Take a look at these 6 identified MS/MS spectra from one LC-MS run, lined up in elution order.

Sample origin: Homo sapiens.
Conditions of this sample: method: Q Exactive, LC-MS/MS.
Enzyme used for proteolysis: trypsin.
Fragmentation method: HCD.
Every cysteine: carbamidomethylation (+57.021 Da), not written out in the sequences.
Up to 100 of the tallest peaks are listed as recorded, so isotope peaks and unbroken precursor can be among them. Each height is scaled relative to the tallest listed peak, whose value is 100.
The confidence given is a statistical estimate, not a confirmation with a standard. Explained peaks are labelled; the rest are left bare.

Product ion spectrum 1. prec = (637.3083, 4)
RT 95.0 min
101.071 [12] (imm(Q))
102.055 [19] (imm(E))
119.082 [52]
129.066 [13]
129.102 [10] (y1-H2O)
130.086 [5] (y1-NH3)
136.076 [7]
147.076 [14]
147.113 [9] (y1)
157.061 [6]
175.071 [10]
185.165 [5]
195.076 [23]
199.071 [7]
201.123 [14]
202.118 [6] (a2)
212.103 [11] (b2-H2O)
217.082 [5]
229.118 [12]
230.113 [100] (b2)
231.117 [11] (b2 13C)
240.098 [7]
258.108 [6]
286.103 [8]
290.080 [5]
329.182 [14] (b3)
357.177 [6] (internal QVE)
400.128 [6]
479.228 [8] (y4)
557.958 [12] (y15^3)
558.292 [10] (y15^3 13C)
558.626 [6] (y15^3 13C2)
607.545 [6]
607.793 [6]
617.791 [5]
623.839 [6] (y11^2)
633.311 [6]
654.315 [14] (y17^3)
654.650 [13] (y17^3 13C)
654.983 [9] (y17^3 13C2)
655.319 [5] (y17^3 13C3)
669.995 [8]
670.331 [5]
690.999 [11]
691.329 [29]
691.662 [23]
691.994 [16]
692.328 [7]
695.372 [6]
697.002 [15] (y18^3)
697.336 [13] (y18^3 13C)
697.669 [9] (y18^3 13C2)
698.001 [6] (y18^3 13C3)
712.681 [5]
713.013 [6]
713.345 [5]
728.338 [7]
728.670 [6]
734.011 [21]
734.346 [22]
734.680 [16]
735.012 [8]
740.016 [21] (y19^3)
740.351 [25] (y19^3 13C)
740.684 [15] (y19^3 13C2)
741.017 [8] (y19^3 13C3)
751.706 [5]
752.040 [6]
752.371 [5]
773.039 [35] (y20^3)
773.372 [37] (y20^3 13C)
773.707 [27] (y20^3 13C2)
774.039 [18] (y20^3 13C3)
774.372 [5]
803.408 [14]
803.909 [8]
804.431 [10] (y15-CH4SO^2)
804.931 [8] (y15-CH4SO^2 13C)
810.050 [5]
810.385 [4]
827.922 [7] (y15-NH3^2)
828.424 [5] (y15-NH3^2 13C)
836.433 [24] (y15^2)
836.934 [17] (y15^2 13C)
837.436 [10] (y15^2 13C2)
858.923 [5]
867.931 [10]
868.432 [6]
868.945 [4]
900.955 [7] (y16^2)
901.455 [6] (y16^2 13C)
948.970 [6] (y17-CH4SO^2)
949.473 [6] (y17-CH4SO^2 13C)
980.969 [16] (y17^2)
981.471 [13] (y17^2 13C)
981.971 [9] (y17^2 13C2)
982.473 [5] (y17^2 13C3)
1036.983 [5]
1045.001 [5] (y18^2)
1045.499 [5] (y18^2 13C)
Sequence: TQVEQCEPVNDAVRRAVDAM(+15.99)NK
Probability: 90%
Bond coverage: 9 of 21

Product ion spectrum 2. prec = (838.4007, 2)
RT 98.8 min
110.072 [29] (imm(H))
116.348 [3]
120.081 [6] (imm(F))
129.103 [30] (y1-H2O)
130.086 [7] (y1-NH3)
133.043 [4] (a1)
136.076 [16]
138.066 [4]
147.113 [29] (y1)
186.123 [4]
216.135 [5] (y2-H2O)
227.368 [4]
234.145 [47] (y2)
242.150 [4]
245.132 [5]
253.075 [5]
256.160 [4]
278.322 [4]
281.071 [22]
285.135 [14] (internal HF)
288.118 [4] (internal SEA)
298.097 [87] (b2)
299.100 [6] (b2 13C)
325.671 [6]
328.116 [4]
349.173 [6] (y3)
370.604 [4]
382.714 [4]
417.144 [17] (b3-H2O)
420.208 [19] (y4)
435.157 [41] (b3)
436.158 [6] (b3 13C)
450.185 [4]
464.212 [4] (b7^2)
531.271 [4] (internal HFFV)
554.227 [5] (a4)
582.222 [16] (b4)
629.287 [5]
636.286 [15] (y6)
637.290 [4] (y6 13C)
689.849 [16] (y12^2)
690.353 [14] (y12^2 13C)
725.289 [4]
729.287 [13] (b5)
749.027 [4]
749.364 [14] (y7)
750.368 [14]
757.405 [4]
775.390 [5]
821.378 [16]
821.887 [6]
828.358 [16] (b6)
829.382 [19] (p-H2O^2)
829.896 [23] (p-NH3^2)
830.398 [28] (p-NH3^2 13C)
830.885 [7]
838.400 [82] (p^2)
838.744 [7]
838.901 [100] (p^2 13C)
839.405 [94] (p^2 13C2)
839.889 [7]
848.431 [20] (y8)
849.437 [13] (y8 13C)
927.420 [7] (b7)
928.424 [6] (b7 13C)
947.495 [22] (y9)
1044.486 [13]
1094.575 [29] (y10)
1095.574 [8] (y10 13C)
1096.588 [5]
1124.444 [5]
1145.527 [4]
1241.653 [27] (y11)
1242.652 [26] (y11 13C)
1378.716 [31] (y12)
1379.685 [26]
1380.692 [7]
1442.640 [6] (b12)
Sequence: CHHFFVVLSEADSK
Probability: 99%
Bond coverage: 11 of 13

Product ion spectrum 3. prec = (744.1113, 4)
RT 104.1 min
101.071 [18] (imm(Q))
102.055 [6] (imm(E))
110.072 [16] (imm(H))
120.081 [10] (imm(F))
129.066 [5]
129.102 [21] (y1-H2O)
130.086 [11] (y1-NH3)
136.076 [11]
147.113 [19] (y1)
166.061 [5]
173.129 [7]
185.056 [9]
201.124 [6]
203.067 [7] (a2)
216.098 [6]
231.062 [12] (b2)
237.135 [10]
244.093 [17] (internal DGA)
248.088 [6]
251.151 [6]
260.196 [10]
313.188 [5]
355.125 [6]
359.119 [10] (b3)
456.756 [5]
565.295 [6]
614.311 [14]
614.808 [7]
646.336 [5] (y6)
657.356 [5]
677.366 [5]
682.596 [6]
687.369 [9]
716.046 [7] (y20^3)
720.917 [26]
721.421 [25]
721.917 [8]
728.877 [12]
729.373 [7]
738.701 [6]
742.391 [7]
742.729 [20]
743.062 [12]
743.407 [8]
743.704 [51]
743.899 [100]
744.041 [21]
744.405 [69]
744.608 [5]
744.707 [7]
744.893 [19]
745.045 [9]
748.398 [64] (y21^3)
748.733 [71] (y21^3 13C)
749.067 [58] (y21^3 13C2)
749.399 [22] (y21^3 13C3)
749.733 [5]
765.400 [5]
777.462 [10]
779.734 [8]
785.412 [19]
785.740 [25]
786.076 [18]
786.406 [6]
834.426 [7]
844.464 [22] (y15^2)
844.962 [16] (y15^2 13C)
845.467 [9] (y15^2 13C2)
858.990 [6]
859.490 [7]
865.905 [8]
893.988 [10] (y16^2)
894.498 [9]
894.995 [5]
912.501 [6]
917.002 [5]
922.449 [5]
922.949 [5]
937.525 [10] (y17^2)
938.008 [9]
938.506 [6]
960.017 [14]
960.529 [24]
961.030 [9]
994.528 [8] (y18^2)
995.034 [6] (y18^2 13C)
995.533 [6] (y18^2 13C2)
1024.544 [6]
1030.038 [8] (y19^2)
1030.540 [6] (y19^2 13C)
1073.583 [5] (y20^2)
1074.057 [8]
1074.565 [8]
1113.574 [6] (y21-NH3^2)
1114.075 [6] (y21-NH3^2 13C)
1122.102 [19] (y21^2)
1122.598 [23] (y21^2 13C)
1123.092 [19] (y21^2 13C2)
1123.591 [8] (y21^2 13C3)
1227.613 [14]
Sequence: DDQDGAEPSANSVSAHNLLRLHGFTGHK
Probability: 99%
Bond coverage: 11 of 27

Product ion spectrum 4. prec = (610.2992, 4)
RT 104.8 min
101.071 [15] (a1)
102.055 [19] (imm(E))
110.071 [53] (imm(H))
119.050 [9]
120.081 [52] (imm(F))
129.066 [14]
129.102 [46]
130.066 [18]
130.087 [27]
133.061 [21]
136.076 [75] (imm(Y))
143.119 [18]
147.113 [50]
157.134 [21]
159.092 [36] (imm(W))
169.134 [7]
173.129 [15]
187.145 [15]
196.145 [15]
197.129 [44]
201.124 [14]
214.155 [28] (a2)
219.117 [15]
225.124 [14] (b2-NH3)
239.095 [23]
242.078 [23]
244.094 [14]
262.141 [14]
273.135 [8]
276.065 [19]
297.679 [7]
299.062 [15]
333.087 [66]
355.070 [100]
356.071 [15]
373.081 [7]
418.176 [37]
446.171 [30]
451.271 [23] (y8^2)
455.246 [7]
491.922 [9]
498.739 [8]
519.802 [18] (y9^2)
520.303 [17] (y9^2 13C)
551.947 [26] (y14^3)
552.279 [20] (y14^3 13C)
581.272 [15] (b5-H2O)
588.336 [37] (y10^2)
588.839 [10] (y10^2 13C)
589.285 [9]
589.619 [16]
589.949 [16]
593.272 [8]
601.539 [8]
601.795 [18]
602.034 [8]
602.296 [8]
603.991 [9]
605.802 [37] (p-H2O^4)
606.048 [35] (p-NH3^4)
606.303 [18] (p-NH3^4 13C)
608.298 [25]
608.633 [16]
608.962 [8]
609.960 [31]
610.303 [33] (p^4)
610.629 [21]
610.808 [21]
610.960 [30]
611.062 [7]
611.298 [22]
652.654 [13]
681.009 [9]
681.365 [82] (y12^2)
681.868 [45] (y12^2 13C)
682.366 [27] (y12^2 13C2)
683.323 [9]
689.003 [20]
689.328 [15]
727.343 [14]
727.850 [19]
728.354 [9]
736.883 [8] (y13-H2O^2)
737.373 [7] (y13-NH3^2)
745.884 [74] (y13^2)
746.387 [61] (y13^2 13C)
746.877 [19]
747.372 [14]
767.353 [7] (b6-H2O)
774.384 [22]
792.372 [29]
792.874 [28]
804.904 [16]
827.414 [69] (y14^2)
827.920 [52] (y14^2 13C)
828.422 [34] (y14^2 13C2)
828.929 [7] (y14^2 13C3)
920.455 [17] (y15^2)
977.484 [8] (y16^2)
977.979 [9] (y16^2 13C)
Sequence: QIDQNWYEGEHHGRVGIFPR
Probability: 90%
Bond coverage: 8 of 19

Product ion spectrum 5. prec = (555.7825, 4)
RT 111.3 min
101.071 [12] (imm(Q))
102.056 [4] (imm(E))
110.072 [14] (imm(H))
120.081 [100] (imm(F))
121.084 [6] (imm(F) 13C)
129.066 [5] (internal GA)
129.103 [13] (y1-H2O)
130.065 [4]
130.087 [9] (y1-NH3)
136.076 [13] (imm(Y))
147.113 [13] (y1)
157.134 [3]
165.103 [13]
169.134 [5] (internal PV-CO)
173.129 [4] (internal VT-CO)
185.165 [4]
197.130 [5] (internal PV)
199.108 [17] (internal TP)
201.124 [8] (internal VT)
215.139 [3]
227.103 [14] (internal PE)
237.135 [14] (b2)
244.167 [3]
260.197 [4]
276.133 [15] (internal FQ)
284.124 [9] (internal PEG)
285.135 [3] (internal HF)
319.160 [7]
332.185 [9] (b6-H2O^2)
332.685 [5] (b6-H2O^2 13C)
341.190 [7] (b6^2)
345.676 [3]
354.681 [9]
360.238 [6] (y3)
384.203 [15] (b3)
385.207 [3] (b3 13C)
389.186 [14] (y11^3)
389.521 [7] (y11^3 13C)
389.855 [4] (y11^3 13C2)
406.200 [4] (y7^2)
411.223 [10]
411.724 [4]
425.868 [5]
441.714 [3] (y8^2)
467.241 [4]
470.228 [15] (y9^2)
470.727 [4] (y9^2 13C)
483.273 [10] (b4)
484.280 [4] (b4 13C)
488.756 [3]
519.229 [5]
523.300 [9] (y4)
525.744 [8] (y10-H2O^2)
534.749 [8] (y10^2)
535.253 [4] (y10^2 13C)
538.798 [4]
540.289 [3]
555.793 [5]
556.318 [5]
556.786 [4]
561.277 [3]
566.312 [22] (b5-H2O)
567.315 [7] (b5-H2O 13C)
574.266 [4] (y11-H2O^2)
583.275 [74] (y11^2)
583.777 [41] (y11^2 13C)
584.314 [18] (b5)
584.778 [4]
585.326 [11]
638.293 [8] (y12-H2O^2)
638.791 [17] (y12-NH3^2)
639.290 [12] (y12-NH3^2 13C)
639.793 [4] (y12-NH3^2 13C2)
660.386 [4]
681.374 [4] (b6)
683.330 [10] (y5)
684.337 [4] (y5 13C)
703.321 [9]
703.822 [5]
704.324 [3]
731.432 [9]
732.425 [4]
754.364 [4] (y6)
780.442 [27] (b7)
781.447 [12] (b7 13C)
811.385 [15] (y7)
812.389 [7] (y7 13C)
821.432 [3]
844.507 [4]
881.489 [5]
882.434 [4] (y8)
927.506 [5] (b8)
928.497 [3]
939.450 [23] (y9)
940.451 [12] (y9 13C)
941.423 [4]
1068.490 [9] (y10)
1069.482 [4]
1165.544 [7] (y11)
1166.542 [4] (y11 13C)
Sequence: VHFVTPVFQPEGAGACYGRK
Probability: 99%
Bond coverage: 17 of 19

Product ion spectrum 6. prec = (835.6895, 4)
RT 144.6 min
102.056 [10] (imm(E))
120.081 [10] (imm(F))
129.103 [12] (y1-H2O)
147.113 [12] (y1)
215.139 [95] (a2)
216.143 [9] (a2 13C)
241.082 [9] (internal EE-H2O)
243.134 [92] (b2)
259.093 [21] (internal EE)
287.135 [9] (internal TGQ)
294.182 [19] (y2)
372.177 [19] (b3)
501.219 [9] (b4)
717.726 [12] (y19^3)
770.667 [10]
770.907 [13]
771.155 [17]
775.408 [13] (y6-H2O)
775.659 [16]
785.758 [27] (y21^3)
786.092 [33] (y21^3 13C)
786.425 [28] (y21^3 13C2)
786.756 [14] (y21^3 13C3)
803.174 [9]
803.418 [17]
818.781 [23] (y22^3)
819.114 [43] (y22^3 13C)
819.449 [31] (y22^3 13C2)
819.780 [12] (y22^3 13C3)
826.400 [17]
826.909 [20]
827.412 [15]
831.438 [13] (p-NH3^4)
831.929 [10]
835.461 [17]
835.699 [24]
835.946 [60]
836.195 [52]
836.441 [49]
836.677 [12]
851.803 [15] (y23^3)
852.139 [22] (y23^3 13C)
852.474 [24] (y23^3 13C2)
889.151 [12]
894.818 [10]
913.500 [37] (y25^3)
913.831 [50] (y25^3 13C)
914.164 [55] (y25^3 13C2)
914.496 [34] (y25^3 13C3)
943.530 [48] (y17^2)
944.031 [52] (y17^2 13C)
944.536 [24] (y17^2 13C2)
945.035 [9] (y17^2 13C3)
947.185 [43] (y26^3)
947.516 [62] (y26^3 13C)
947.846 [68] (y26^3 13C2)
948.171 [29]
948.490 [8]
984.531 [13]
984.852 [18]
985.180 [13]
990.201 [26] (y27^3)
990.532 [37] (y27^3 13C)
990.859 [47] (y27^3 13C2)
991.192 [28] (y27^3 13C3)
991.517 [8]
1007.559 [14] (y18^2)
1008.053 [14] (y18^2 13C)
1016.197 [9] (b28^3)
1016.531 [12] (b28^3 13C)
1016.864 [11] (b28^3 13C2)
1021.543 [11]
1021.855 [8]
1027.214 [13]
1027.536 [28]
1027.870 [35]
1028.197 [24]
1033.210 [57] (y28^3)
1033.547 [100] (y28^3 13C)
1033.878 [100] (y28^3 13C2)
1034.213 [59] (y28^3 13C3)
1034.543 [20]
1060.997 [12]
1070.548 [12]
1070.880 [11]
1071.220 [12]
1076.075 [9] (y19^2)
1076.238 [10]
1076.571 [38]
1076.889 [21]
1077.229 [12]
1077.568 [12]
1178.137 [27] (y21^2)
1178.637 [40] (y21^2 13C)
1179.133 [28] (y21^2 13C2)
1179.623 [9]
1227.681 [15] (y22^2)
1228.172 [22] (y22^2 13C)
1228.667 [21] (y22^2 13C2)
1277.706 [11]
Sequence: LEEETGQVVGFHQPGSIRLATTPVRVDEFK
Probability: 90%
Bond coverage: 12 of 29